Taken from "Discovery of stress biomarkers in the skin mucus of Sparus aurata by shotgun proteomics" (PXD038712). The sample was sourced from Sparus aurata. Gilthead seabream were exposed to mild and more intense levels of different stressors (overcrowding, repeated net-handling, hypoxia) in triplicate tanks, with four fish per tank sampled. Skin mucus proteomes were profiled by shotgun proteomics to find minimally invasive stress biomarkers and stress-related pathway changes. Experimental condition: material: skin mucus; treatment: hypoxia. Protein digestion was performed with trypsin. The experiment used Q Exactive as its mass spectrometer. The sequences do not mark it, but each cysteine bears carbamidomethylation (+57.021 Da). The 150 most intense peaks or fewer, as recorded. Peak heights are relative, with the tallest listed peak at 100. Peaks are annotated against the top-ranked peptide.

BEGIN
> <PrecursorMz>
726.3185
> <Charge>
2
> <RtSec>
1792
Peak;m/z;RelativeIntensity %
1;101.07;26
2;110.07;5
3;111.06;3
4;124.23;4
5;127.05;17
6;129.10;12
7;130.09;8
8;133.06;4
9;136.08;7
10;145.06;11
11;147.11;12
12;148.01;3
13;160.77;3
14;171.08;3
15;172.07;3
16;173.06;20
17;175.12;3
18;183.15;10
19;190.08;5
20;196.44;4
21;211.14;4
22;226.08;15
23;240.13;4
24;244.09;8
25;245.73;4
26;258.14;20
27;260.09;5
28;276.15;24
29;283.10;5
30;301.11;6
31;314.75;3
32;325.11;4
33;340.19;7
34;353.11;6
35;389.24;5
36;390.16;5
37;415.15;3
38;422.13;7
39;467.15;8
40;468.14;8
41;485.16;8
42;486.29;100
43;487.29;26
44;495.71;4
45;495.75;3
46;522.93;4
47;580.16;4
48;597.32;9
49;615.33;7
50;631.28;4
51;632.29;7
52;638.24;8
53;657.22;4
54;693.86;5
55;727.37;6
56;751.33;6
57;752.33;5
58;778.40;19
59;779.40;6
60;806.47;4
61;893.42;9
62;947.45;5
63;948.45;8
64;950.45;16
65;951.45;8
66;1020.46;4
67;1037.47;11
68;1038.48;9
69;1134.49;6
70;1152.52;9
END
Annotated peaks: 147.11 is y1 | 276.15 is y2 | 389.24 is y3 | 486.29 is y4 | 615.33 is y5 | 778.40 is y6 | 893.42 is y7 | 950.45 is y8 | 1037.47 is y9 | 173.06 is b2 | 301.11 is b3 | 415.15 is b4 | 129.10 is y1-H2O | 130.09 is y1-NH3 | 258.14 is y2-H2O | 597.32 is y5-H2O | 1134.49 is y10-NH3 | 631.28 is y11-H2O++ | 283.10 is b3-H2O | 485.16 is b5-NH3 | 145.06 is a2 | 183.15 is int(PI-CO) | 211.14 is int(PI) | 244.09 is int(DQ) | 260.09 is int(SGD) | 340.19 is int(EPI) | 390.16 is int(YEP) | 101.07 is immonium Q | 136.08 is immonium Y | 487.29 is y4 M+1 | 779.40 is y6 M+1 | 951.45 is y8 M+1 | 1038.48 is y9 M+1
Top candidate: GDQNSGDYEPIEK, 99%
Molecular formula: C60H90N16O26
Precursor error: +0.8 ppm
Intensity explained: 68%
Bonds covered: 11 of 12
Residues the ladder does not order: G1-D2